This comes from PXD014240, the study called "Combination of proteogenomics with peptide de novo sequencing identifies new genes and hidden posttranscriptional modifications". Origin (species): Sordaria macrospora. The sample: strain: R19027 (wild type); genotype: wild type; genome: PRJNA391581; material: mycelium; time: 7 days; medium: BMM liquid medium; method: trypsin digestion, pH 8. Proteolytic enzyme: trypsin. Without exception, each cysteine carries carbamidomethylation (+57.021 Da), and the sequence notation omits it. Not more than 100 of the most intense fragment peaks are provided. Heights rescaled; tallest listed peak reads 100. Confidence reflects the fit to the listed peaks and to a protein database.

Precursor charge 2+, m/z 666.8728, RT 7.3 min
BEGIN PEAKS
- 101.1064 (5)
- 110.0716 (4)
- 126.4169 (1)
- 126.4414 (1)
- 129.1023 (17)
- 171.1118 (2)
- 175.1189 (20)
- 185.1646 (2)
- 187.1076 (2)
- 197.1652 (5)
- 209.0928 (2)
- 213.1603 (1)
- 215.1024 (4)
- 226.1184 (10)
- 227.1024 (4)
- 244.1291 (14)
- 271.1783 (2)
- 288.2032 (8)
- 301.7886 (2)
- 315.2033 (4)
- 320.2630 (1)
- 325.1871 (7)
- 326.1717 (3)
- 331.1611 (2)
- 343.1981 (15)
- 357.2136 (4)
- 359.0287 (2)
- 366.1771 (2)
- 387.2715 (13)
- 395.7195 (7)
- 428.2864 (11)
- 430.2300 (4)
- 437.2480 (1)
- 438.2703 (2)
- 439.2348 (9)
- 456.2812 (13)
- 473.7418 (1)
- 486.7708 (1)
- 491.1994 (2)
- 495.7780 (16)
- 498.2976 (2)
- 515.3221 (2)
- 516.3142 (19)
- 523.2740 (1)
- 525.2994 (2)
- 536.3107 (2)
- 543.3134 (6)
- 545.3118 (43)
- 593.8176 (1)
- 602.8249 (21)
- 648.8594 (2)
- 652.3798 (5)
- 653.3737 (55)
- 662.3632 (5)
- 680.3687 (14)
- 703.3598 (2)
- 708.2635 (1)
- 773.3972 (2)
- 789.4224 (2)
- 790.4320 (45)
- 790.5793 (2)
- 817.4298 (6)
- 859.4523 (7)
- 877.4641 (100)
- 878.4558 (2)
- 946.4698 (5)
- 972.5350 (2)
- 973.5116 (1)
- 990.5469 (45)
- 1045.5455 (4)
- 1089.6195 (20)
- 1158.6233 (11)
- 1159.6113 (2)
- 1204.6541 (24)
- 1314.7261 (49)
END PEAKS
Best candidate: KDVLSHHEVLR, 99%
Molecular formula: C58H97N19O17
Theoretical neutral mass: 1331.7310 Da
Mass error: +0.0 ppm
Explained intensity: 86%
Backbone bonds with an ion: 10 of 10
Protein: serine--tRNA ligase (SMACR_07013, A0A8S8ZA81)
Position in protein: 153-163
Organism: Sordaria macrospora
Order not shown by the fragments: none
Assigned peaks:
m/z 101.1064: a1
m/z 110.0716: H immonium
m/z 175.1189: y1
m/z 185.1646: VL-CO internal
m/z 187.1076: DV-CO internal
m/z 213.1603: VL internal
m/z 215.1024: DV internal
m/z 226.1184: b2-H2O
m/z 227.1024: b2-NH3
m/z 244.1291: b2
m/z 271.1783: y2-NH3
m/z 288.2032: y2
m/z 315.2033: a3
m/z 325.1871: b3-H2O
m/z 326.1717: b3-NH3
m/z 343.1981: b3
m/z 366.1771: HEV internal
m/z 387.2715: y3
m/z 395.7195: y6(2+)
m/z 428.2864: a4
m/z 430.2300: y7-H2O(2+)
m/z 437.2480: VLSH internal
m/z 438.2703: b4-H2O
m/z 439.2348: y7(2+)
m/z 456.2812: b4
m/z 473.7418: b8(2+)
m/z 486.7708: y8-H2O(2+)
m/z 491.1994: SHHE internal
m/z 495.7780: y8(2+)
m/z 515.3221: a5
m/z 516.3142: y4
m/z 523.2740: b9(2+)
m/z 525.2994: b5-H2O
m/z 536.3107: y9-H2O(2+)
m/z 543.3134: b5
m/z 545.3118: y9(2+)
m/z 593.8176: y10-H2O(2+)
m/z 602.8249: y10(2+)
m/z 652.3798: a6
m/z 653.3737: y5
m/z 662.3632: b6-H2O
m/z 680.3687: b6
m/z 790.4320: y6
m/z 817.4298: b7
m/z 859.4523: y7-H2O
m/z 877.4641: y7
m/z 946.4698: b8
m/z 972.5350: y8-H2O
m/z 990.5469: y8
m/z 1045.5455: b9
m/z 1089.6195: y9
m/z 1158.6233: b10
m/z 1204.6541: y10